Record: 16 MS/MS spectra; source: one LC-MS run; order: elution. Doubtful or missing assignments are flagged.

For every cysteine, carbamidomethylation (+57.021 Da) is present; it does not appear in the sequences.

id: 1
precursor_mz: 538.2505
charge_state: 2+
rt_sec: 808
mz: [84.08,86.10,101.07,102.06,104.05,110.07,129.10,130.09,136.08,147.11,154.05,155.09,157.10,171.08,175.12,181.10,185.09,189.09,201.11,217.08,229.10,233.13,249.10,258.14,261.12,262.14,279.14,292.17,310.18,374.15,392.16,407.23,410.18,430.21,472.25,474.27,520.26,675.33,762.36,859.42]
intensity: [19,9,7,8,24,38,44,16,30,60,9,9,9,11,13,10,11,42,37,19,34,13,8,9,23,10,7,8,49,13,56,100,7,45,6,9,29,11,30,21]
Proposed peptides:
1. SEPSAEEAQK (confidence 90%)
Species: Caenorhabditis elegans
Observed mass: 1074.486 Da
Peak annotations:
* 147.11 = y1
* 675.33 = y6
* 762.36 = y7
* 859.42 = y8
* 430.21 = y8 2+
* 217.08 = b2
* 129.10 = y1-H2O
* 130.09 = y1-NH3
* 258.14 = y2-NH3
* 189.09 = a2
* 84.08 = immonium K-NH3
* 101.07 = immonium Q
* 102.06 = immonium E

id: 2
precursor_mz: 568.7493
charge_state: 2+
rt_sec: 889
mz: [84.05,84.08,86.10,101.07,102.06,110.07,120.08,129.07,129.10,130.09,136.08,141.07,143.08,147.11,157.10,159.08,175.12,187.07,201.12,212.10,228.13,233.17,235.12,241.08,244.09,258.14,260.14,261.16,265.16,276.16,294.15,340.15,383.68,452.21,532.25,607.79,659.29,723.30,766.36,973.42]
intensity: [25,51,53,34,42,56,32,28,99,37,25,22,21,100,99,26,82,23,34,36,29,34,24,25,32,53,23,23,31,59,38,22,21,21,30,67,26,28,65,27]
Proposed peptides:
1. VGADAAENDM[Oxidation]K (confidence 99%)
Species: Caenorhabditis elegans
Observed mass: 1135.484 Da
Peak annotations:
* 147.11 = y1
* 294.15 = y2
* 723.30 = y6
* 157.10 = b2
* 228.13 = b3
* 130.09 = y1-NH3
* 973.42 = y10-CH4SO
* 129.10 = a2
* 244.09 = internal GAD
* 84.05 = immonium E-H2O
* 84.08 = immonium K-NH3
* 102.06 = immonium E

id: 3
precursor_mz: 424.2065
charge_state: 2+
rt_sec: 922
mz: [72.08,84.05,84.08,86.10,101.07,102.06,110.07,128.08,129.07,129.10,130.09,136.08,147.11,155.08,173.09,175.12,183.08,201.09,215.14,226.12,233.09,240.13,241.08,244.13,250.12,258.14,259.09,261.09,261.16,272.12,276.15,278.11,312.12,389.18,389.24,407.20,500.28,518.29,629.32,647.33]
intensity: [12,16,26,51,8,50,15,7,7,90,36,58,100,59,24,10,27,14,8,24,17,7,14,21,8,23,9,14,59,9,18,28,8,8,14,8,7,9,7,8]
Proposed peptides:
1. EAEELEK (confidence 55%)
2. EAEEIEK (confidence 40%)
Observed mass: 846.398 Da
Peak annotations (top candidate):
* 147.11 = y1
* 276.15 = y2
* 389.24 = y3
* 518.29 = y4
* 647.33 = y5
* 201.09 = b2
* 129.10 = y1-H2O
* 130.09 = y1-NH3
* 258.14 = y2-H2O
* 500.28 = y4-H2O
* 629.32 = y5-H2O
* 183.08 = b2-H2O
* 312.12 = b3-H2O
* 102.06 = a1
* 173.09 = a2
* 241.08 = internal EE-H2O
* 259.09 = internal EE
* 84.05 = immonium E-H2O
* 84.08 = immonium K-NH3
* 86.10 = immonium L/I

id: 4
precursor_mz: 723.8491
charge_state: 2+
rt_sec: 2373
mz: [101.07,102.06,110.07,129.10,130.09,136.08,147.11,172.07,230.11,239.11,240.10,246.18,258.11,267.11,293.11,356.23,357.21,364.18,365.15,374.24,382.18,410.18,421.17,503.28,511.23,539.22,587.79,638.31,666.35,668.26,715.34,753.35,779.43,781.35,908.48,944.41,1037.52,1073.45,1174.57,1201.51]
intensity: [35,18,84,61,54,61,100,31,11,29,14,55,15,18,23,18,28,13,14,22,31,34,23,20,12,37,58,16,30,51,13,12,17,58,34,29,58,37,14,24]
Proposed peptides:
1. GNTHEEIYEQVK (confidence 99%)
Species: Caenorhabditis elegans
Observed mass: 1445.684 Da
Peak annotations:
* 147.11 = y1
* 246.18 = y2
* 374.24 = y3
* 503.28 = y4
* 666.35 = y5
* 779.43 = y6
* 908.48 = y7
* 1037.52 = y8
* 1174.57 = y9
* 587.79 = y9 2+
* 638.31 = y10 2+
* 172.07 = b2
* 410.18 = b4
* 539.22 = b5
* 668.26 = b6
* 781.35 = b7
* 944.41 = b8
* 1073.45 = b9
* 1201.51 = b10
* 129.10 = y1-H2O
* 130.09 = y1-NH3
* 356.23 = y3-H2O
* 357.21 = y3-NH3
* 382.18 = a4
* 511.23 = a5
* 753.35 = a7
* 715.34 = precursor-NH3 2+
* 230.11 = internal EQ-CO
* 239.11 = internal TH
* 240.10 = internal EQ-H2O
* 258.11 = internal EQ
* 267.11 = internal HE
* 293.11 = internal YE
* 421.17 = internal YEQ
* 101.07 = immonium Q
* 102.06 = immonium E
* 110.07 = immonium H
* 136.08 = immonium Y

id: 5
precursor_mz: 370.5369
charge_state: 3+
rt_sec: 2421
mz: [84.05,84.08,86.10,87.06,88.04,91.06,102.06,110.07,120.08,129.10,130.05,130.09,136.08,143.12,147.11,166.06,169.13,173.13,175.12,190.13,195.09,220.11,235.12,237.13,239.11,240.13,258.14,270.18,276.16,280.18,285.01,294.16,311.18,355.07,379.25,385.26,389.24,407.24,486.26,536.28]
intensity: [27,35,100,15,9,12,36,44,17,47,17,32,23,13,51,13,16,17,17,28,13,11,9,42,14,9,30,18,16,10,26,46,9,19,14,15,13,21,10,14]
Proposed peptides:
1. VHGIEANLEK (confidence 99%)
Species: Caenorhabditis elegans
Observed mass: 1108.589 Da
Peak annotations:
* 147.11 = y1
* 276.16 = y2
* 389.24 = y3
* 237.13 = b2
* 294.16 = b3
* 407.24 = b4
* 536.28 = b5
* 129.10 = y1-H2O
* 130.09 = y1-NH3
* 258.14 = y2-H2O
* 486.26 = y4-NH3
* 379.25 = a4
* 195.09 = internal HG
* 84.05 = immonium E-H2O
* 84.08 = immonium K-NH3
* 86.10 = immonium L/I
* 87.06 = immonium N
* 102.06 = immonium E
* 110.07 = immonium H

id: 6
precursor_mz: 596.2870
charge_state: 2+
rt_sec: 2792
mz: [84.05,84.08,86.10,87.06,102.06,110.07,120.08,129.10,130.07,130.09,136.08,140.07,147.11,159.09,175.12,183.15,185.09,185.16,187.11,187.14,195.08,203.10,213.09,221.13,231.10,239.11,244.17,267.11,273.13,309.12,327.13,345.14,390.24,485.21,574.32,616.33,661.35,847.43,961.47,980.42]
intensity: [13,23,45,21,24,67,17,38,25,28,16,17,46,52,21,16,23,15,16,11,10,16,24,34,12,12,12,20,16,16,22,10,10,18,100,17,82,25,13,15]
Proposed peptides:
1. ETNWSPSGSVK (confidence 99%)
Species: Caenorhabditis elegans
Observed mass: 1190.559 Da
Peak annotations:
* 147.11 = y1
* 390.24 = y4
* 574.32 = y6
* 661.35 = y7
* 847.43 = y8
* 961.47 = y9
* 231.10 = b2
* 345.14 = b3
* 129.10 = y1-H2O
* 130.09 = y1-NH3
* 213.09 = b2-H2O
* 327.13 = b3-H2O
* 102.06 = a1
* 203.10 = a2
* 185.09 = internal SP
* 187.11 = internal SV
* 485.21 = internal NWSP
* 84.05 = immonium E-H2O
* 84.08 = immonium K-NH3
* 87.06 = immonium N
* 159.09 = immonium W

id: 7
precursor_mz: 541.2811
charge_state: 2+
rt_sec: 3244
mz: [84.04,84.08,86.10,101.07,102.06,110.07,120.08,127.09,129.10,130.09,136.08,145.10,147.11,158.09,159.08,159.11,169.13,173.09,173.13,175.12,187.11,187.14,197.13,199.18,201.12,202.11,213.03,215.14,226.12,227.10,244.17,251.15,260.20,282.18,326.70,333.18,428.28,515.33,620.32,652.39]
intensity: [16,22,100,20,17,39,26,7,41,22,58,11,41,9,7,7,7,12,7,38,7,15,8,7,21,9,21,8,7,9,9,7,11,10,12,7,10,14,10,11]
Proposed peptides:
1. YGQISDASLK (confidence 90%)
Species: Caenorhabditis elegans
Observed mass: 1080.548 Da
Peak annotations:
* 147.11 = y1
* 260.20 = y2
* 620.32 = y6
* 129.10 = y1-H2O
* 130.09 = y1-NH3
* 84.04 = immonium Q-NH3
* 84.08 = immonium K-NH3
* 86.10 = immonium L/I
* 101.07 = immonium Q
* 136.08 = immonium Y

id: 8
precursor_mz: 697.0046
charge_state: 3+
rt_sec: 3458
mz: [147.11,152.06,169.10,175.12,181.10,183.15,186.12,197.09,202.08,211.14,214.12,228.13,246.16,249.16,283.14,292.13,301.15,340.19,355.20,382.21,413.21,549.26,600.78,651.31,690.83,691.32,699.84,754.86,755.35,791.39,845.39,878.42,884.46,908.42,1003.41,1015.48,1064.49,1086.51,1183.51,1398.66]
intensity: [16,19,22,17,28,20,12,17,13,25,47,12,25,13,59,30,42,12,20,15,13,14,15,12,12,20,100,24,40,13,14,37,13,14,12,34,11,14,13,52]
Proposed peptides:
1. VNSVYQPTNAHSELSSEAR (confidence 99%)
Species: Caenorhabditis elegans
Observed mass: 2087.992 Da
Peak annotations:
* 175.12 = y1
* 246.16 = y2
* 549.26 = y5
* 791.39 = y7
* 878.42 = y8
* 1015.48 = y9
* 1086.51 = y10
* 600.78 = y11 2+
* 651.31 = y12 2+
* 1398.66 = y13
* 699.84 = y13 2+
* 845.39 = y15 2+
* 214.12 = b2
* 301.15 = b3
* 690.83 = y13-H2O 2+
* 754.86 = y14-H2O 2+
* 755.35 = y14-NH3 2+
* 197.09 = b2-NH3
* 283.14 = b3-H2O
* 382.21 = b4-H2O
* 186.12 = a2
* 691.32 = precursor-NH3 3+
* 202.08 = internal NS
* 292.13 = internal YQ

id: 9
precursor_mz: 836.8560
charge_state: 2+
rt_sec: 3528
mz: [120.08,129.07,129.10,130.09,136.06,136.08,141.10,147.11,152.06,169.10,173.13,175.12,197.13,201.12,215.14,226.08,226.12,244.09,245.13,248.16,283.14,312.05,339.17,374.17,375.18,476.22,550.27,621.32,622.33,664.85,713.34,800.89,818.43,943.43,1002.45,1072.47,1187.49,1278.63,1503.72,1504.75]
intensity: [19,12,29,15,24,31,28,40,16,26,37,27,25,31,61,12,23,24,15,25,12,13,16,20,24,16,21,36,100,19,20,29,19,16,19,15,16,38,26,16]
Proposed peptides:
1. EINEDETEYGNMTK (confidence 98%)
Species: Caenorhabditis elegans
Observed mass: 1671.697 Da
Peak annotations:
* 147.11 = y1
* 248.16 = y2
* 550.27 = y5
* 713.34 = y6
* 943.43 = y8
* 1072.47 = y9
* 1187.49 = y10
* 129.10 = y1-H2O
* 130.09 = y1-NH3
* 476.22 = y4-NH3
* 339.17 = b3-H2O
* 215.14 = a2
* 136.08 = immonium Y

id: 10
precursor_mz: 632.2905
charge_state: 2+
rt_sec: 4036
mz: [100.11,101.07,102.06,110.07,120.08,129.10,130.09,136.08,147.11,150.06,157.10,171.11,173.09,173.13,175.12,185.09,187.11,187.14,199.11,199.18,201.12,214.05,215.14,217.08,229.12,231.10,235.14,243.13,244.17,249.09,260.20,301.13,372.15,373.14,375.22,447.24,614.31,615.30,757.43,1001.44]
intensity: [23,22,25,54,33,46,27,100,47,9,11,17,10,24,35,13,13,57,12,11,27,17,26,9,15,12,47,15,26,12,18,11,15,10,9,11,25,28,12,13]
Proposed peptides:
1. VYEDFYHYK (confidence 90%)
Species: Caenorhabditis elegans
Observed mass: 1262.566 Da
Peak annotations:
* 147.11 = y1
* 447.24 = y3
* 1001.44 = y7
* 129.10 = y1-H2O
* 130.09 = y1-NH3
* 235.14 = a2
* 102.06 = immonium E
* 110.07 = immonium H
* 120.08 = immonium F
* 136.08 = immonium Y

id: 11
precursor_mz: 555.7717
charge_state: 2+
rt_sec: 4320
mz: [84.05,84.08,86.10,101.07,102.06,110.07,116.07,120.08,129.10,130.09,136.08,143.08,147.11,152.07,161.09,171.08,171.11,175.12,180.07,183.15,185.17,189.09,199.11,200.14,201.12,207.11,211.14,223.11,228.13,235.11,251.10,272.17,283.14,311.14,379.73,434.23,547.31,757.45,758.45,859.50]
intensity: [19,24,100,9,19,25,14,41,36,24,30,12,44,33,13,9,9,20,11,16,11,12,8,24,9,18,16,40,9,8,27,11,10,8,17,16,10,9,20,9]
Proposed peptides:
1. STDELTSMVK (confidence 60%)
2. none of these (confidence 40%)
Observed mass: 1109.529 Da
Peak annotations:
* 147.11 = y1
* 189.09 = b2
* 129.10 = y1-H2O
* 130.09 = y1-NH3
* 171.08 = b2-H2O
* 161.09 = a2
* 84.05 = immonium E-H2O
* 84.08 = immonium K-NH3
* 86.10 = immonium L/I
* 102.06 = immonium E

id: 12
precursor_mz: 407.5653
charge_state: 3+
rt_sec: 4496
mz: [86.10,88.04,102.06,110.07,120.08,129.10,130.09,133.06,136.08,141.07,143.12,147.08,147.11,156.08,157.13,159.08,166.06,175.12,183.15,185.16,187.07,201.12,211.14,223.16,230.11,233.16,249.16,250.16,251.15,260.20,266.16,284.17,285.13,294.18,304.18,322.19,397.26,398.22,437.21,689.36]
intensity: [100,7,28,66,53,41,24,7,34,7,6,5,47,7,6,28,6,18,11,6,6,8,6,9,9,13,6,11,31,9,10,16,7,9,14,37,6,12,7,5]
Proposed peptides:
1. HLAPLEYLHK (confidence 99%)
Species: Caenorhabditis elegans
Observed mass: 1219.674 Da
Peak annotations:
* 147.11 = y1
* 284.17 = y2
* 397.26 = y3
* 689.36 = y5
* 251.15 = b2
* 322.19 = b3
* 129.10 = y1-H2O
* 130.09 = y1-NH3
* 266.16 = y2-H2O
* 304.18 = b3-H2O
* 223.16 = a2
* 183.15 = internal PL-CO
* 211.14 = internal PL
* 86.10 = immonium L/I
* 102.06 = immonium E
* 110.07 = immonium H
* 136.08 = immonium Y

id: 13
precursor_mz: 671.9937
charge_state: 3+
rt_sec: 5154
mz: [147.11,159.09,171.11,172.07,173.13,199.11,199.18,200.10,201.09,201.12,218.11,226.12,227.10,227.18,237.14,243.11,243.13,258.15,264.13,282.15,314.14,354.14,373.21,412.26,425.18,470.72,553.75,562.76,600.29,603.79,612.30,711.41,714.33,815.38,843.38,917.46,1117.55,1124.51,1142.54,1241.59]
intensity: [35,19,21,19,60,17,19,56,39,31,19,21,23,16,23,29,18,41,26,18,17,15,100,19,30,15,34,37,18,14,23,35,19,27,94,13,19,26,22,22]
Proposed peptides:
1. AWRGENEPTTVIEAGNAQA (confidence 90%)
Species: Caenorhabditis elegans
Observed mass: 2012.959 Da
Peak annotations:
* 218.11 = y2
* 600.29 = b5
* 714.33 = b6
* 843.38 = b7
* 470.72 = b8 2+
* 1241.59 = b11
* 200.10 = y2-H2O
* 201.09 = y2-NH3
* 1124.51 = b10-H2O
* 562.76 = b10-H2O 2+
* 612.30 = b11-H2O 2+
* 815.38 = a7
* 243.11 = internal AGN
* 159.09 = immonium W

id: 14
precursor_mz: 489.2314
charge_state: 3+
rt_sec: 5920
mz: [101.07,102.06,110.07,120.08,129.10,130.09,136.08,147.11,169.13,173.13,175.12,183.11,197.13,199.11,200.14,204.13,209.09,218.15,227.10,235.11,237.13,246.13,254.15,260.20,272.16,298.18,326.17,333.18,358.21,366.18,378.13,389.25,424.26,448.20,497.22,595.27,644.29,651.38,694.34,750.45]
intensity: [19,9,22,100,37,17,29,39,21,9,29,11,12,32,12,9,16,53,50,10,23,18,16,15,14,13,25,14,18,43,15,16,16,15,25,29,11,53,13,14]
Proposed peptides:
1. VHEMFQVFDDAK (confidence 99%)
Species: Caenorhabditis elegans
Observed mass: 1464.672 Da
Peak annotations:
* 147.11 = y1
* 218.15 = y2
* 333.18 = y3
* 448.20 = y4
* 595.27 = y5
* 694.34 = y6
* 237.13 = b2
* 366.18 = b3
* 497.22 = b4
* 644.29 = b5
* 129.10 = y1-H2O
* 130.09 = y1-NH3
* 200.14 = y2-H2O
* 378.13 = internal FDD
* 101.07 = immonium Q
* 102.06 = immonium E
* 110.07 = immonium H
* 120.08 = immonium F

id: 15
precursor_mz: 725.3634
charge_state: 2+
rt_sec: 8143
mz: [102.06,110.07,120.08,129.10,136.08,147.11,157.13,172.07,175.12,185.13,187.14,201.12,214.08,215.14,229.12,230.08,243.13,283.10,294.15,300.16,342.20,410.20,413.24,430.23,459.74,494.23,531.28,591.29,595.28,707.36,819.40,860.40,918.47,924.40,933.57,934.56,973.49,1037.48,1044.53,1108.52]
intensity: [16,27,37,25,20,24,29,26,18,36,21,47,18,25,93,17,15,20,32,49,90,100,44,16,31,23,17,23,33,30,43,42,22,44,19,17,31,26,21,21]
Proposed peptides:
1. LDLAIDDVTAEM[Oxidation]K (confidence 99%)
Species: Caenorhabditis elegans
Observed mass: 1448.712 Da
Peak annotations:
* 147.11 = y1
* 294.15 = y2
* 494.23 = y4
* 595.28 = y5
* 924.40 = y8
* 1037.48 = y9
* 1108.52 = y10
* 229.12 = b2
* 342.20 = b3
* 413.24 = b4
* 129.10 = y1-H2O
* 430.23 = y4-CH4SO
* 531.28 = y5-CH4SO
* 860.40 = y8-CH4SO
* 973.49 = y9-CH4SO
* 1044.53 = y10-CH4SO
* 201.12 = a2
* 300.16 = internal DLA
* 102.06 = immonium E

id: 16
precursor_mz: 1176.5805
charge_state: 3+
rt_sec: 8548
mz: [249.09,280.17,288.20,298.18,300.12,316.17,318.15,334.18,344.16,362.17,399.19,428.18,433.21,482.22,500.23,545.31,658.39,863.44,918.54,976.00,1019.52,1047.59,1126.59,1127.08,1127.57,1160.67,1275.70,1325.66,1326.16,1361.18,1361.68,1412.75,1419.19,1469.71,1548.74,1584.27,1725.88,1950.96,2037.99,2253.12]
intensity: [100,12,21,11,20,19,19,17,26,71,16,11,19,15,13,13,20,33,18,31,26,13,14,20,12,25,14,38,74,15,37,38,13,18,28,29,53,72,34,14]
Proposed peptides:
1. M[Oxidation]TIAGTTDAPSDVTLSPQPTDHDIEFILQEIR (confidence 99%)
Species: Caenorhabditis elegans
Observed mass: 3526.720 Da
Peak annotations:
* 288.20 = y2
* 545.31 = y4
* 658.39 = y5
* 918.54 = y7
* 1047.59 = y8
* 1160.67 = y9
* 1275.70 = y10
* 1412.75 = y11
* 1725.88 = y14
* 863.44 = y14 2+
* 976.00 = y16 2+
* 1019.52 = y17 2+
* 1126.59 = y19 2+
* 1325.66 = y23 2+
* 1361.18 = y24 2+
* 1127.57 = y31 3+
* 249.09 = b2
* 362.17 = b3
* 433.21 = b4
* 298.18 = b3-CH4SO
* 344.16 = b3-H2O
* 334.18 = a3
* 300.12 = internal PSD
* 399.19 = internal PSDV
* 500.23 = internal PSDVT
* 1127.08 = y19 2+ 13C
* 1326.16 = y23 2+ 13C
* 1361.68 = y24 2+ 13C

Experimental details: Species in the dataset: Caenorhabditis elegans and Homo sapiens. Protease for the digest: trypsin. Spectra were acquired by HCD fragmentation; the instrument was Q Exactive HF.